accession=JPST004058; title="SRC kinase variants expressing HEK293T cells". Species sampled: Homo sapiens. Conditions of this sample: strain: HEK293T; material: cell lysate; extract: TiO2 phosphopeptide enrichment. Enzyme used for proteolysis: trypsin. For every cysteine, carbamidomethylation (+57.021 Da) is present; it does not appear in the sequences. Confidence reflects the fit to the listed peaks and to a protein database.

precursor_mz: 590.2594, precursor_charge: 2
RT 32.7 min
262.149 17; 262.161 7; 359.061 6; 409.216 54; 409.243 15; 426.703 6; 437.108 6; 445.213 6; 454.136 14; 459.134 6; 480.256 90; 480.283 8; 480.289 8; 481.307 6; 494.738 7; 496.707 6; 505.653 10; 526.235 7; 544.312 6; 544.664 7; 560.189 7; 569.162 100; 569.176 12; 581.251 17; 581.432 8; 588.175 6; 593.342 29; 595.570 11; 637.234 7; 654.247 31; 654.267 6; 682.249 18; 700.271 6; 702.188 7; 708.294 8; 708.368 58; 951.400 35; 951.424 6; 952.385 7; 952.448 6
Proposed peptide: EVY[Phospho]DIAFSR
ID confidence: 0.99
Lower-ranked matches: nothing close
Modifications: phosphorylation on Y3
Precursor mass error: +2.8 ppm
Bonds covered: 6 of 8
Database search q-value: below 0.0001
Organism: Homo sapiens
Measured neutral mass: 1178.504 Da
Order not fixed by the main ion series: E1-V2, S8-R9
Peak annotations: y2 262.15, y3 409.22, y4 480.26, y5 593.34, y6 708.37, y7 951.40, b3-H2O 454.14, b4-H2O 569.16, b5-H2O 682.25, prec-H2O^2 581.25, internal Y[Phospho]D 359.06